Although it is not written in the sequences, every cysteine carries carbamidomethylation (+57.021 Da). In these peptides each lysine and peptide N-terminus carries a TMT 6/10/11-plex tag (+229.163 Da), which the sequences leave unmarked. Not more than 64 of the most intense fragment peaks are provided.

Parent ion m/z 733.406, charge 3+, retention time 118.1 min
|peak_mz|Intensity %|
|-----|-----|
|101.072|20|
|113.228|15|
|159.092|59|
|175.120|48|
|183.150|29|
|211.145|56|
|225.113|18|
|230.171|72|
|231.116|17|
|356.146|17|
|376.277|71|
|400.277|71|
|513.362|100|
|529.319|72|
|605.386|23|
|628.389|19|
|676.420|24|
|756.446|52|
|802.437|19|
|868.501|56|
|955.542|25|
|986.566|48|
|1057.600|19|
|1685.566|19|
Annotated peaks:
  230.171 cleaved tag
  529.319 b3
  159.092 imm(W)
  756.446 b5
  175.120 y1
  986.566 y9
  955.542 b7
  101.072 imm(Q)
  1057.600 y10
  802.437 y7
  628.389 b4
Interpretation: IADVQAQWAALEQLASVR, probability 90%
Modified residues: only the fixed ones; Calculated mass: 2197.2058 Da; Residues whose order the peaks leave open: I1-D3, A6-Q7, A10-L11, E12-V17
Apparently also in the isolation window: GLLPEELTPLILATQK [z=3] - y1 376.277, b2 400.277, b3 513.362, y3 605.386, y4 676.420, b6 868.501

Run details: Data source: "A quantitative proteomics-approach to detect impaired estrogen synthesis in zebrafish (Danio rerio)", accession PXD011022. organism=Danio rerio. Proteins were digested with trypsin. For these measurements the instrument was Q Exactive.